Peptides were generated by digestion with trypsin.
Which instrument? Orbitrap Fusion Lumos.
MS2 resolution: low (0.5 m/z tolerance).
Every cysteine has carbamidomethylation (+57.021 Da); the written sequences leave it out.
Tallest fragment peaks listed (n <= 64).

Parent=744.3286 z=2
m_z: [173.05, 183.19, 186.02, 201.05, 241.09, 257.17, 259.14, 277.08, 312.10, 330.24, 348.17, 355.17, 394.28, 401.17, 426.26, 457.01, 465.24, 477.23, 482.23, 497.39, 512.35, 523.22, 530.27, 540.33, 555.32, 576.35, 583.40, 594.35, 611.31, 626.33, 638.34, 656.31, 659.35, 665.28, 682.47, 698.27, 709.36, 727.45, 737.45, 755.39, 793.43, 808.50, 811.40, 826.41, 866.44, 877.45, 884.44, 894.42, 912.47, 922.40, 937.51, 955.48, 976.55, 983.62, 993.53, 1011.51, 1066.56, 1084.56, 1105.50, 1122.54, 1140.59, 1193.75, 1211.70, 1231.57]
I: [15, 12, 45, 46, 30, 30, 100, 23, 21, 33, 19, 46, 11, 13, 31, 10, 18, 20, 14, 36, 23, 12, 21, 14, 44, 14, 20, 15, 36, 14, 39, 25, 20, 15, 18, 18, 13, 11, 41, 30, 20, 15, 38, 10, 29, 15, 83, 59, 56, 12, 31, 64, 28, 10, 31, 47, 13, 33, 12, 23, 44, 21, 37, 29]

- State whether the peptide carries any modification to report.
  No reportable modification.

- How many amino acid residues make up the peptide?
  15 residues.

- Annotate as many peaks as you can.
  277.08 y2 +EE; 348.17 y3 +A; 477.23 y4 +E; 576.35 y5 +V; 877.45 y8 +AET; 1231.57 y12; 186.02 b2 +AN; 257.17 b3 +A; 482.23 b6 +PGA; 611.31 b7 +E; 682.47 b8 +A; 811.40 b9 +E; 912.47 b10 +T; 1011.51 b11 +V; 1140.59 b12 +E; 1211.70 b13 +A; 259.14 y2-H2O; 659.35 y6-H2O; 394.28 b5-NH3; 465.24 b6-NH3; 594.35 b7-NH3; 665.28 b8-NH3; 793.43 b9-H2O; 894.42 b10-H2O; 993.53 b11-H2O; 1122.54 b12-H2O

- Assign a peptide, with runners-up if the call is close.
  1. ANAPGAEAETVEAEE (prob. 99%)

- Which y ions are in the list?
  y2, y3, y4, y5, y8 and y12.